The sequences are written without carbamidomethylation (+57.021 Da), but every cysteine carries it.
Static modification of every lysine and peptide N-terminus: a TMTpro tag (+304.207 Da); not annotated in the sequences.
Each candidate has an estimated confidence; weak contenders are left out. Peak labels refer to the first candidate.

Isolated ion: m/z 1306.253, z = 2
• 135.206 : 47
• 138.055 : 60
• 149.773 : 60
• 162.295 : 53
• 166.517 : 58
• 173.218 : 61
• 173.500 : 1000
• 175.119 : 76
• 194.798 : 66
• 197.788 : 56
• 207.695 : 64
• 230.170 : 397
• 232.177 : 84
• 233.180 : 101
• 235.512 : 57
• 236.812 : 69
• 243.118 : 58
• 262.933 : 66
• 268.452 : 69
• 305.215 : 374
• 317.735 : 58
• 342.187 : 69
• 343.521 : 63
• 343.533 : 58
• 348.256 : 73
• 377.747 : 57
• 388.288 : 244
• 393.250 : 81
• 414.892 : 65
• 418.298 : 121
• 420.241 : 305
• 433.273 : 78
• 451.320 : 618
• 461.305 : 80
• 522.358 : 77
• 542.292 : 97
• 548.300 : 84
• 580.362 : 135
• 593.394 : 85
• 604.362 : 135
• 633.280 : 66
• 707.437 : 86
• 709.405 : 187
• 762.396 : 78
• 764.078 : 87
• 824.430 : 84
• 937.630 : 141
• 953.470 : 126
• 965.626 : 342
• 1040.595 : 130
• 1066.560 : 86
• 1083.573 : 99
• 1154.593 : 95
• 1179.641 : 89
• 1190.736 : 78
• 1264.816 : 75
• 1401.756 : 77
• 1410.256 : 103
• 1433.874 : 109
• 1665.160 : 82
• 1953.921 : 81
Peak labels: 451.320 (y(1)); 580.362 (y(2)); 709.405 (y(3)); 824.430 (y(4)); 953.470 (y(5)); 1066.560 (y(6)); 1179.641 (y(7)); 420.241 (b(1)); 965.626 (b(3)); 1190.736 (b(5)); 937.630 (a(3)); 305.215 (tag ion)
Ranked matches:
* DIKPQLELIEDEEK - confident, 99%
Elemental formula: C98[13C]21H198N20[15N]6O37 | Theoretical neutral mass: 2610.4938 Da | Share of listed intensity explained: 33% | Protein match: Microtubule-associated protein 1B (Map1b, P15205) | Residues: 846-859 | Taxon: Rattus norvegicus

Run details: The sample derives from Rattus norvegicus. The sample: material: whole brain. Cleaved with trypsin. The instrument in this experiment was Orbitrap Fusion; ions were fragmented by HCD.